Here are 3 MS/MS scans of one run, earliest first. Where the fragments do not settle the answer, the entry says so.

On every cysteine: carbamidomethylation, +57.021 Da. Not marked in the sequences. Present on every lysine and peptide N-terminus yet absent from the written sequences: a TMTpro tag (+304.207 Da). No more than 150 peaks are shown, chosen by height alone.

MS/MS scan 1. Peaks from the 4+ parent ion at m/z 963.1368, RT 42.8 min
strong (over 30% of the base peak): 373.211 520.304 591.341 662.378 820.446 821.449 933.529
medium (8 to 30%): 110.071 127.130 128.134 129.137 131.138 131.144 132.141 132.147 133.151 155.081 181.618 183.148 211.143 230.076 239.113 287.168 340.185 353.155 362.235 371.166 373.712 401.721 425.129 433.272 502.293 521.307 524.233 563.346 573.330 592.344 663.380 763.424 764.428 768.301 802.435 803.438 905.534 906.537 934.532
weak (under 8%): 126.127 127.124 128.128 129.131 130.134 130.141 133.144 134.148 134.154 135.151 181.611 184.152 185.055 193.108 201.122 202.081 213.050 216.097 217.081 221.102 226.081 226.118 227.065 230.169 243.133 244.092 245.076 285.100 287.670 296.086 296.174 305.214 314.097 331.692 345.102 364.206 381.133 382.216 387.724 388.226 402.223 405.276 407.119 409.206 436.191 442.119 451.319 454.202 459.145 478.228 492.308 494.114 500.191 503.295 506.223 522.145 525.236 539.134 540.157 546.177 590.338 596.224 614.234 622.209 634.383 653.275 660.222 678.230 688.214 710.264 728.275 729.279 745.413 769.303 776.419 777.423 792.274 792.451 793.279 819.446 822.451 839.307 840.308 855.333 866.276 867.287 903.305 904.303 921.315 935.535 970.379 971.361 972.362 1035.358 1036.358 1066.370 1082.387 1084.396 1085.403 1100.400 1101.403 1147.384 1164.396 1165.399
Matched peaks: 371.166: y3, 678.230: y5, 792.274: y6, 921.315: y7, 1035.358: y8, 1164.396: y9, 362.235: b1, 433.272: b2, 520.304: b3, 591.341: b4, 662.378: b5, 763.424: b6, 820.446: b7, 933.529: b8, 216.097: y2-H2O, 217.081: y2-NH3, 353.155: y3-H2O, 454.202: y4-CH4SO, 500.191: y4-H2O, 614.234: y5-CH4SO, 660.222: y5-H2O, 728.275: y6-CH4SO, 903.305: y7-H2O, 971.361: y8-CH4SO, 1100.400: y9-CH4SO, 1147.384: y9-NH3, 502.293: b3-H2O, 573.330: b4-H2O, 745.413: b6-H2O, 802.435: b7-H2O, 405.276: a2, 492.308: a3, 563.346: a4, 634.383: a5, 792.451: a7, 905.534: a8, 183.148: int. IP-CO, 202.081: int. SN, 211.143: int. IP, 221.102: int. HT-H2O, 226.081: int. EN-H2O, 227.065: int. DE-H2O, 230.076: int. ND, 239.113: int. HT, 243.133: int. LE, 244.092: int. EN, 245.076: int. DE, 285.100: int. M(+15.99)H, 340.185: int. PLE, 345.102: int. DND, 459.145: int. NDND, 546.177: int. CM(+15.99)HT, 622.209: int. PLES(+79.97)D, 110.071: imm. H, 305.214: tag ion, 126.127: reporter, 127.124: reporter, 127.130: reporter, 128.128: reporter, 128.134: reporter, 129.131: reporter, 129.137: reporter, 130.134: reporter, 130.141: reporter, 131.138: reporter, 131.144: reporter, 132.141: reporter, 132.147: reporter, 133.144: reporter, 133.151: reporter, 134.148: reporter, 134.154: reporter, 135.151: reporter, 184.152: int. IP-CO isotope, 503.295: b3-H2O isotope, 521.307: b3 isotope, 592.344: b4 isotope, 663.380: b5 isotope, 729.279: y6-CH4SO isotope, 764.428: b6 isotope, 793.279: y6 isotope, 803.438: b7-H2O isotope, 821.449: b7 isotope, 822.451: b7 2nd isotope, 904.303: y7-H2O isotope, 906.537: a8 isotope, 934.532: b8 isotope, 935.535: b8 2nd isotope, 972.362: y8-CH4SO isotope, 1036.358: y8 isotope, 1101.403: y9-CH4SO isotope, 1165.399: y9 isotope
Interpretation: GASAATGIPLES(+79.97)DEDSNDNDNDIENENCM(+15.99)HTN
Probability: 50%
Alternative assignments: GASAATGIPLESDEDS(+79.97)NDNDNDIENENCM(+15.99)HTN (confidence 40%)
The peaks do not settle the modification site.
Measured neutral mass: 3848.518 Da

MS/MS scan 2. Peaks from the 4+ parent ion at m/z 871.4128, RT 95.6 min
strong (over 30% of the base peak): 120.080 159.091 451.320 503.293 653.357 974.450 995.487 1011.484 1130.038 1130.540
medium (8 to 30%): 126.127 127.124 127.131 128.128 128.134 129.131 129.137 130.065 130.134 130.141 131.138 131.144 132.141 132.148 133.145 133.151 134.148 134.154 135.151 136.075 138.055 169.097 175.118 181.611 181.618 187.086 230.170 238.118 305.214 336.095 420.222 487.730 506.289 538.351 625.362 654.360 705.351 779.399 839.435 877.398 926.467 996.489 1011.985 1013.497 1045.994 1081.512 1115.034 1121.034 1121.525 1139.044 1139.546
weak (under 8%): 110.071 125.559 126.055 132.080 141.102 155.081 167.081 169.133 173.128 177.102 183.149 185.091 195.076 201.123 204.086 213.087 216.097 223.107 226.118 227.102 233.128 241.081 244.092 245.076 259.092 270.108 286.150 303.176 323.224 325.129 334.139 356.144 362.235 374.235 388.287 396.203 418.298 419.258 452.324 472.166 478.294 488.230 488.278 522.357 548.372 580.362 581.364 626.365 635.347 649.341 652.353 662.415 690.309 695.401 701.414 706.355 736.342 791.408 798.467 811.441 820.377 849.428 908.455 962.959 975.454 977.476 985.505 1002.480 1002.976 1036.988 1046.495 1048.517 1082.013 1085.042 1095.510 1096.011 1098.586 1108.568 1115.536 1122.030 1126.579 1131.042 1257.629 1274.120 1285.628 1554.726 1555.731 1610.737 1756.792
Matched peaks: 175.118: y1, 303.176: y2, 503.293: y4, 705.351: y6, 820.377: y7, 877.398: y8, 974.450: y9, 487.730: y9^2+, 1610.737: y15, 962.959: y18^2+, 1011.484: y19^2+, 362.235: b1, 419.258: b2, 506.289: b3, 653.357: b4, 839.435: b5, 926.467: b6, 1013.497: b7, 1126.579: b8, 286.150: y2-NH3, 1002.480: y19-H2O^2+, 1045.994: y20-H3PO4^2+, 1081.512: y21-H3PO4^2+, 1130.038: y22-H3PO4^2+, 488.278: b3-H2O, 635.347: b4-H2O, 908.455: b6-H2O, 995.487: b7-H2O, 1108.568: b8-H2O, 478.294: a3, 625.362: a4, 811.441: a5, 985.505: a7, 1098.586: a8, 141.102: int. PA-CO, 155.081: int. PG, 169.097: int. PA, 173.128: int. SI-CO, 201.123: int. SI, 270.108: int. PGD, 336.095: int. PAS(+79.97), 472.166: int. PGDSD, 120.080: imm. F, 159.091: imm. W, 305.214: tag ion, 126.127: reporter, 127.124: reporter, 127.131: reporter, 128.128: reporter, 128.134: reporter, 129.131: reporter, 129.137: reporter, 130.134: reporter, 130.141: reporter, 131.138: reporter, 131.144: reporter, 132.141: reporter, 132.148: reporter, 133.145: reporter, 133.151: reporter, 134.148: reporter, 134.154: reporter, 135.151: reporter, 488.230: y9^2+ isotope, 626.365: a4 isotope, 654.360: b4 isotope, 706.355: y6 isotope, 975.454: y9 isotope, 996.489: b7-H2O isotope, 1002.976: y19-H2O^2+ isotope, 1011.985: y19^2+ isotope, 1046.495: y20-H3PO4^2+ isotope, 1082.013: y21-H3PO4^2+ isotope, 1130.540: y22-H3PO4^2+ isotope, 1131.042: y22-H3PO4^2+ 2nd isotope
Interpretation: GGSFWSSIPAS(+79.97)PASRPGSFTFPGDSDSLQR
Probability: 99%
Intensity explained: 71%
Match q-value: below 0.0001
Measured neutral mass: 3481.622 Da

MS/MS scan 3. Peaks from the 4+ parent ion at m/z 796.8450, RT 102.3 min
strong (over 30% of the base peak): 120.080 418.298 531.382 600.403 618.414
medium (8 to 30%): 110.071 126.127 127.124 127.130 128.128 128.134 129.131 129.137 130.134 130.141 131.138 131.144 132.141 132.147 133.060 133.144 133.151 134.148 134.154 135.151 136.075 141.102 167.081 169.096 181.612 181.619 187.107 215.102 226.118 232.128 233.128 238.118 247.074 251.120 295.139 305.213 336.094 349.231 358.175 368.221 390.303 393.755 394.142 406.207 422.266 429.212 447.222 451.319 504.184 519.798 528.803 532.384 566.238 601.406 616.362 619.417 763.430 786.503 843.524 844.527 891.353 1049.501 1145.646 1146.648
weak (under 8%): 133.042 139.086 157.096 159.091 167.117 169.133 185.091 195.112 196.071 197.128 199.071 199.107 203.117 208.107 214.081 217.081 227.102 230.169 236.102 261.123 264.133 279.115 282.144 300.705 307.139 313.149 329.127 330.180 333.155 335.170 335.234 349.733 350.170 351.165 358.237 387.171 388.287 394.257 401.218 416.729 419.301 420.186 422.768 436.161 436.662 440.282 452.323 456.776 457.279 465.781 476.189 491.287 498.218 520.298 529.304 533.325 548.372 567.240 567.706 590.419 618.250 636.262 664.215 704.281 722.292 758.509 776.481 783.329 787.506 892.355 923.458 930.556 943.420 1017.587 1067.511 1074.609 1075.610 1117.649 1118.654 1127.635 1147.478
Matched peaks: 232.128: y2, 418.298: b1, 531.382: b2, 618.414: b3, 786.503: b5, 843.524: b6, 930.556: b7, 1017.587: b8, 1074.609: b9, 1145.646: b10, 215.102: y2-NH3, 600.403: b3-H2O, 1127.635: b10-H2O, 390.303: a1, 590.419: a3, 758.509: a5, 1117.649: a10, 226.118: int. PAG, 264.133: int. PPS-H2O, 282.144: int. PPS, 313.149: int. SPAG, 329.127: int. PAC, 336.094: int. PAS(+79.97), 394.142: int. FMD, 498.218: int. PPSSE, 504.184: int. PAS(+79.97)PA, 664.215: int. PAS(+79.97)PAC, 120.080: imm. F, 133.042: imm. C(cam), 305.213: tag ion, 126.127: reporter, 127.124: reporter, 127.130: reporter, 128.128: reporter, 128.134: reporter, 129.131: reporter, 129.137: reporter, 130.134: reporter, 130.141: reporter, 131.138: reporter, 131.144: reporter, 132.141: reporter, 132.147: reporter, 133.144: reporter, 133.151: reporter, 134.148: reporter, 134.154: reporter, 135.151: reporter, 419.301: b1 isotope, 532.384: b2 isotope, 601.406: b3-H2O isotope, 619.417: b3 isotope, 787.506: b5 isotope, 844.527: b6 isotope, 1075.610: b9 isotope, 1118.654: a10 isotope, 1146.648: b10 isotope
Interpretation: LLSPAGSSGAPAS(+79.97)PACSS(+79.97)PPSSEFMDVN
Probability: 25%
Alternative assignments: LLSPAGSSGAPASPACSS(+79.97)PPS(+79.97)SEFMDVN (confidence 10%); LLSPAGSSGAPAS(+79.97)PACSSPPS(+79.97)SEFMDVN (confidence 10%); LLSPAGSSGAPASPACSS(+79.97)PPSS(+79.97)EFMDVN (confidence 10%)
The peaks do not settle the modification site.
Measured neutral mass: 3183.351 Da

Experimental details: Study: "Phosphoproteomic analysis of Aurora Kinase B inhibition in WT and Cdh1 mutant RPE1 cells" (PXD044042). Biological source: Homo sapiens. Experimental condition: strain: RPE1; material: cells; tmt mix: wild type and Cdh1 mutant, barasertib and untreated. Proteolysis: trypsin. Precursors were fragmented using HCD; instrument: Orbitrap Eclipse.